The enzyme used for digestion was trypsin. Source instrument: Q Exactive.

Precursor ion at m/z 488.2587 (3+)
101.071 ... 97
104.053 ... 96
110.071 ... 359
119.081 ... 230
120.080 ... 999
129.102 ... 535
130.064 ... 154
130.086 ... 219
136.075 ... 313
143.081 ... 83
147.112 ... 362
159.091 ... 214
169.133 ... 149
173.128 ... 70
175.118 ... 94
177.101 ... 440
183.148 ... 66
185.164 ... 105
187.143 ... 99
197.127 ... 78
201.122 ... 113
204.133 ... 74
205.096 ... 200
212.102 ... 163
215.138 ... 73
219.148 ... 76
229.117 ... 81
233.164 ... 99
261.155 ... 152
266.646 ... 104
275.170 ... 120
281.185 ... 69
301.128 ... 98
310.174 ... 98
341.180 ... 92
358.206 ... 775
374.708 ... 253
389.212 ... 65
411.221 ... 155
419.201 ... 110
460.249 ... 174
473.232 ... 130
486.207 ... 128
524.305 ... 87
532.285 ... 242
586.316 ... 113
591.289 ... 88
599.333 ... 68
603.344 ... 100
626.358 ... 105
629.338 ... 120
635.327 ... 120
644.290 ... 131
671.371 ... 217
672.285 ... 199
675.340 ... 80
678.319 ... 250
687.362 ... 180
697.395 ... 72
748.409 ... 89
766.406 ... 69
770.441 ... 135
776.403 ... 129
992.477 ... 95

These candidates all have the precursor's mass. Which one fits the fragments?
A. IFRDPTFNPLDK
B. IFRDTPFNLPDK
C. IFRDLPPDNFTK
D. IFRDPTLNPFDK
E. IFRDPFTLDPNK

Answer: E
Matching the b and y ions to the spectrum gives 7 for A, 6 for B, 5 for C, 6 for D and 11 for E.

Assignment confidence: 90%
Matched peaks:
- imm. F, 120.080
- y3, 358.206
- y1-H2O, 129.102
- y1, 147.112
- b4, 532.285
- y1-NH3, 130.086
- y6, 687.362
- b2, 261.155
- y4, 473.232
- b6, 776.403
- b5, 629.338
- y5, 586.316
- int FRD, 419.201
- b4++, 266.646
- a2, 233.164
- y3-NH3, 341.180
- a6, 748.409
- y11++, 675.340